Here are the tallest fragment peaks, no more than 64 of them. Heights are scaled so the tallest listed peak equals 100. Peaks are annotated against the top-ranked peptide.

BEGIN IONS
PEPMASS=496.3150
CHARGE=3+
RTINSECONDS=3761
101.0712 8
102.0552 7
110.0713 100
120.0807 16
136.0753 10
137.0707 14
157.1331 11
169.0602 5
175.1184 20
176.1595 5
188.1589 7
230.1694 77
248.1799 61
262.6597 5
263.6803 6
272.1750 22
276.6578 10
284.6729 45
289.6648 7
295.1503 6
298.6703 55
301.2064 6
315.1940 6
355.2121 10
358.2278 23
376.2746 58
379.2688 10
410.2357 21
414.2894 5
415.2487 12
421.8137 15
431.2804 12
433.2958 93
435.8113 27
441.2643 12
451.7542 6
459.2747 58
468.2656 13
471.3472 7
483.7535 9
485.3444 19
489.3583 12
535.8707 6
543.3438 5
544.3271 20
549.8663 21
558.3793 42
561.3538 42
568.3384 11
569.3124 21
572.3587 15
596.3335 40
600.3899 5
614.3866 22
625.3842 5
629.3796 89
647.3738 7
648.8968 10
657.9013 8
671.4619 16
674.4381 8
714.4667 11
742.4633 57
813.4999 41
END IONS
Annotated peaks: y1 at 376.2746 | y2 at 433.2958 | y3 at 561.3538 | y4 at 674.4381 | b1 at 358.2278 | b2 at 459.2747 | b3 at 572.3587 | b4 at 629.3796 | b5 at 742.4633 | b6 at 813.4999 | y3-H2O at 543.3438 | y3-NH3 at 544.3271 | b2-H2O at 441.2643 | a2 at 431.2804 | a5 at 714.4667 | Imm-Q at 101.0712 | cleaved tag at 230.1694
Best match: [+229.1629]-QTIGLALQGK[+229.1629]
Certainty: firm, 99%
Modified residues: a TMT 6/10/11-plex tag on the N-terminus and a TMT 6/10/11-plex tag on K10
Elemental formula: C61[13C]8H121N15[15N]2O18
Mass error: -3.6 ppm
Intensity explained: 44%
Protein's organism: Mus musculus
Observed mass: 1485.923 Da
Order not shown by the fragments: none

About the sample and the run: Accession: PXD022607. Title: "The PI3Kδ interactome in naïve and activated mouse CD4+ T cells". The sample analysed here came from Mus musculus. Recorded for this sample: material: CD4+ T cell blasts; extract: streptavidin affinity purification; mixed: p110δ-AviTag vs control pull-down, unstimulated vs TCR-stimulated. Peptides were generated by digestion with trypsin. How were the spectra acquired? On Q Exactive Plus, using HCD.